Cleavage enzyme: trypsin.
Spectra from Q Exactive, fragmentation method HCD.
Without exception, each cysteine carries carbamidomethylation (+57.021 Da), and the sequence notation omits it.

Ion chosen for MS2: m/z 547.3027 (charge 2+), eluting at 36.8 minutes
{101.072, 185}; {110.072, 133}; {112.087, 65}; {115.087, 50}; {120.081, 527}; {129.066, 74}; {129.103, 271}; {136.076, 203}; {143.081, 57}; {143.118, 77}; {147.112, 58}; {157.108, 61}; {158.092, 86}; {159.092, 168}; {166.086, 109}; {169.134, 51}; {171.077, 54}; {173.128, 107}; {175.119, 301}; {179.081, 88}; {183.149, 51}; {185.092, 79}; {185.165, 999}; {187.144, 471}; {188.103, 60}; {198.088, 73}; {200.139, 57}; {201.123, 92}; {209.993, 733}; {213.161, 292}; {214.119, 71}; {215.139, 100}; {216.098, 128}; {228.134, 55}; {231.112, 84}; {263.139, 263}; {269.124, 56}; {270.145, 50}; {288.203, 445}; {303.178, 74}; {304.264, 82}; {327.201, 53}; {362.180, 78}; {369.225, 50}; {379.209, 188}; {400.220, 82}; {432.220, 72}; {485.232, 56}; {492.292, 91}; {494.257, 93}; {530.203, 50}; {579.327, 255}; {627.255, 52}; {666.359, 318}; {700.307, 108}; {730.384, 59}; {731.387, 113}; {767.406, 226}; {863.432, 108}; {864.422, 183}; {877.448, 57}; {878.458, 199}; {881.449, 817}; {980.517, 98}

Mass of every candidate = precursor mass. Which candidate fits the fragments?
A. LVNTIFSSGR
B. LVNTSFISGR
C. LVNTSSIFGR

Candidate C. The number of matched b and y ions is 7 for A, 8 for B and 10 for C.

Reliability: almost certain
Fragment annotation:
a2+: 185.165
y8+: 881.449
imm. F: 120.081
y6+: 666.359
y1+: 175.119
b2+: 213.161
y5+: 579.327
y7+: 767.406
y3+: 379.209
y8-NH3+: 864.422
NT internal: 216.098
y8-H2O+: 863.432
SI-CO internal: 173.128
y9+: 980.517
SI internal: 201.123
y4+: 492.292
y1-NH3+: 158.092
y3-NH3+: 362.180
NT-H2O internal: 198.088
y8-H2O++: 432.220
VN internal: 214.119
imm. R-NH3: 112.087
y1-H2O+: 157.108
NT-CO internal: 188.103
b3+: 327.201